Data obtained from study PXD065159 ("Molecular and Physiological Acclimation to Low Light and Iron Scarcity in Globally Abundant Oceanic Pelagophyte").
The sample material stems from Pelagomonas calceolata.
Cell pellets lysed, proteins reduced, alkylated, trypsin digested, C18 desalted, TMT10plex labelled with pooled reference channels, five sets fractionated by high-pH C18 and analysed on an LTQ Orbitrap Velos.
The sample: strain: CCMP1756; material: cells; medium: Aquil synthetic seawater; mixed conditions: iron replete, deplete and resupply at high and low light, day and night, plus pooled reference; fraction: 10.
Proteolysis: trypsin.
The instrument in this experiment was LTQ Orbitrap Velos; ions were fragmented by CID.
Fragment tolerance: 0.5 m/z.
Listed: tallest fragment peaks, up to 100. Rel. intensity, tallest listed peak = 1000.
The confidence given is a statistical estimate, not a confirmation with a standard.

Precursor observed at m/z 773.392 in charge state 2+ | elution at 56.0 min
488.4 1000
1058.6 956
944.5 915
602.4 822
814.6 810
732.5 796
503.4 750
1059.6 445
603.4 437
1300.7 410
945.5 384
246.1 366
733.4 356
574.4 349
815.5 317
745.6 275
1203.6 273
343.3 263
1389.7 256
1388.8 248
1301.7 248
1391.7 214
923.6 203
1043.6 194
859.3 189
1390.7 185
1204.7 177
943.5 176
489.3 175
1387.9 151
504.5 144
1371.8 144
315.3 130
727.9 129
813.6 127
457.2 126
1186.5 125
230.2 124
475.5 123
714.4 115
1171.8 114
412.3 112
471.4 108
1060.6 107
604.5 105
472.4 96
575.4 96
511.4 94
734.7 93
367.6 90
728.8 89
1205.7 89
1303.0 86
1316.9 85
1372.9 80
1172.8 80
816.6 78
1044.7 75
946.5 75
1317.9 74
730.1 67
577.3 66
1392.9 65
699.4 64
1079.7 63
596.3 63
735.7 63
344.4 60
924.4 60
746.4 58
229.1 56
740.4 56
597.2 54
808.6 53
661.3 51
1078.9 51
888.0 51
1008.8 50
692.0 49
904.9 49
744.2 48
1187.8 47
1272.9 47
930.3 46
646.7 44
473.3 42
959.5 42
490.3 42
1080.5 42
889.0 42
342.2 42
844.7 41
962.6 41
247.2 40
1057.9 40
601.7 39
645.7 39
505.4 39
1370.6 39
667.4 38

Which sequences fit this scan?
(+229.16)-LC(+57.02)VPDEDLEAR
P(correct): 99%
Close rivals: none

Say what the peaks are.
[(488.4, "y4"), (1058.6, "b7"), (944.5, "y8"), (602.4, "b3"), (814.6, "b5"), (732.5, "y6"), (503.4, "b2"), (1059.6, "b7 isotope"), (603.4, "y5"), (1300.7, "b9"), (945.5, "y8 isotope"), (246.1, "y2"), (733.4, "y6 isotope"), (574.4, "a3"), (815.5, "b5 isotope"), (1203.6, "y10"), (343.3, "b1"), (1301.7, "b9 isotope"), (1043.6, "y9"), (1204.7, "y10 isotope"), (943.5, "b6"), (489.3, "y4 isotope"), (504.5, "b2 isotope"), (1371.8, "b10"), (315.3, "a1"), (1186.5, "y10-NH3"), (475.5, "a2"), (714.4, "y6-H2O"), (471.4, "y4-NH3"), (604.5, "y5 isotope"), (1372.9, "b10 isotope"), (1044.7, "y9 isotope"), (699.4, "b4")]

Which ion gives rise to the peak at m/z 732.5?
m/z 732.5 represents y6, namely the last 6 residues (EDLEAR), charge 1+.

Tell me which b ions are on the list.
b1, b2, b3, b4, b5, b6, b7, b9 and b10.